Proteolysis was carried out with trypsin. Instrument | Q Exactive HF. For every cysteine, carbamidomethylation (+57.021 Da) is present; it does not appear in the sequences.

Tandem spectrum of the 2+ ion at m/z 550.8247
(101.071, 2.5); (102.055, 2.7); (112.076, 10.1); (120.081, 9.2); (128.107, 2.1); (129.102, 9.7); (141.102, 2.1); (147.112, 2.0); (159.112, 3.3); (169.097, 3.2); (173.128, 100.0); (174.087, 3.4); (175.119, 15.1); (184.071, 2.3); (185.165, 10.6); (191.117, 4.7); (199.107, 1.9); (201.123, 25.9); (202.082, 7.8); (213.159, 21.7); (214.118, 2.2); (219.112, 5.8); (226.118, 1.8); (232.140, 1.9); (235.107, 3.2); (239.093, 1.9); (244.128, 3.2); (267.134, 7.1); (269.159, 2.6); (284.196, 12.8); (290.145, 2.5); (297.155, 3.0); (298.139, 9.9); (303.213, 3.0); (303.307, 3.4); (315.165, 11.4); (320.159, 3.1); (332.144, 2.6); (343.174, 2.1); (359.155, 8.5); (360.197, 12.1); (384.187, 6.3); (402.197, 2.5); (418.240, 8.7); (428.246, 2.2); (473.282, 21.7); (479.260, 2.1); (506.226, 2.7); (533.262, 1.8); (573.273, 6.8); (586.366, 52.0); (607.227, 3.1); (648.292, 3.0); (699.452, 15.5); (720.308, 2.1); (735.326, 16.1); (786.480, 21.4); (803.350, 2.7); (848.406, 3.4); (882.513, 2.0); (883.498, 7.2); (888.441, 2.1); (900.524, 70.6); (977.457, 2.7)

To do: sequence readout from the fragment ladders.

With a charge of 2+, the precursor at m/z 550.8247 amounts to 1099.635 Da as a neutral molecule.

Beginning at water plus a proton (19.018), read the y ions from the C-terminus:
y1 175.119: +156.101 = R
y2 232.140: +57.021 = G
y3 360.197: +128.057 = Q
y4 473.282: +113.085 = L/I
y5 586.366: +113.084 = L/I
y6 699.452: +113.086 = L/I
y7 786.480: +87.028 = S
y8 900.524: +114.044 = N
Last y ion to whole peptide (MH+): 200.12 = maybe L/I + S, or T + V; order not shown

Here is the b series, read from the N-terminus and starting from a proton (1.007):
b2 201.123: +200.116 = maybe L/I + S, or T + V; order not shown
b3 315.165: +114.042 = N
b4 402.197: +87.032 = S

Reading, N- to C-terminus: [gap 200.116]NSLLLQGR (unresolved stretches are given as masses). L is written for L/I.

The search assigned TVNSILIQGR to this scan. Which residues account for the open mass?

200.116 = TV (calculated 200.116)
Total: 1099.635 Da calculated, 1099.635 Da from the precursor.

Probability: 0.99
Interpreted peaks: 101.071 = imm Q; 173.128 = a2; 174.087 = int(NS-CO); 175.119 = y1; 184.071 = int(NS-H2O); 201.123 = b2; 202.082 = int(NS); 214.118 = int(VN); 232.140 = y2; 297.155 = b3-H2O; 298.139 = b3-NH3; 315.165 = b3; 343.174 = y3-NH3; 360.197 = y3; 384.187 = b4-H2O; 402.197 = b4; 428.246 = int(NSIL); 473.282 = y4; 586.366 = y5; 699.452 = y6; 786.480 = y7; 882.513 = y8-H2O; 883.498 = y8-NH3; 900.524 = y8